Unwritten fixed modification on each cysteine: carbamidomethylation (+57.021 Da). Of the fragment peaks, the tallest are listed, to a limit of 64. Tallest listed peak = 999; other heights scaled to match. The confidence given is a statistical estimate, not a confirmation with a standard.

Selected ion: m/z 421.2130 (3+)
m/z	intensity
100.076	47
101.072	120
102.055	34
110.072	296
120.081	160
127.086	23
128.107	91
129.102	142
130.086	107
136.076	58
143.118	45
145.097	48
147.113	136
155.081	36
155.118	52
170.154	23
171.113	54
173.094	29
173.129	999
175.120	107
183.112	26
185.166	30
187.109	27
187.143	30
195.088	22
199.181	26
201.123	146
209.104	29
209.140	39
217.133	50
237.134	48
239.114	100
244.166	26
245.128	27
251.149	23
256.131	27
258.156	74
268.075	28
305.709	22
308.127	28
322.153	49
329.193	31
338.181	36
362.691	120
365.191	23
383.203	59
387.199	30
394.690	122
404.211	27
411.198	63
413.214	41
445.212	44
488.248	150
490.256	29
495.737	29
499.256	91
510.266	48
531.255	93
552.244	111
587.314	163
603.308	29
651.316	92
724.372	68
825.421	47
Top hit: TVATTHVTEM(ox)R (very strong)
Precursor mass error: +3.1 ppm
Matched intensity: 69%
Bond coverage: 8 of 10
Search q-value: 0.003
Precursor neutral mass: 1260.617 Da
Specificity: one end was not made by the enzyme
Order not shown by the fragments: T1-V2, T8-E9
Fragment annotation: {"173.129": "a2", "110.072": "imm H", "587.314": "y5-CH4SO", "488.248": "y4-CH4SO", "201.123": "b2", "394.690": "y6 2+", "362.691": "y6-CH4SO 2+", "552.244": "y4", "175.120": "y1", "239.114": "TH internal", "531.255": "y9 2+", "651.316": "y5", "499.256": "y9-CH4SO 2+", "258.156": "y2-CH4SO", "724.372": "y6-CH4SO", "411.198": "ATTH internal", "171.113": "VA internal", "322.153": "y2", "145.097": "AT-CO internal", "237.134": "HV internal", "825.421": "y7-CH4SO", "143.118": "VA-CO internal", "445.212": "y7 2+", "413.214": "y7-CH4SO 2+", "209.140": "HV-CO internal", "338.181": "THV internal", "155.081": "AT-H2O internal", "102.055": "imm E", "387.199": "y3-CH4SO", "495.737": "y8 2+", "173.094": "AT internal", "183.112": "b2-H2O", "244.166": "a3"}

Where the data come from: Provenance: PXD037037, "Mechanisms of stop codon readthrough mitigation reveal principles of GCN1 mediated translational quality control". The study's record names Caenorhabditis elegans and Homo sapiens. The proteins were cleaved with trypsin. MS/MS on Q Exactive HF, fragmentation by HCD.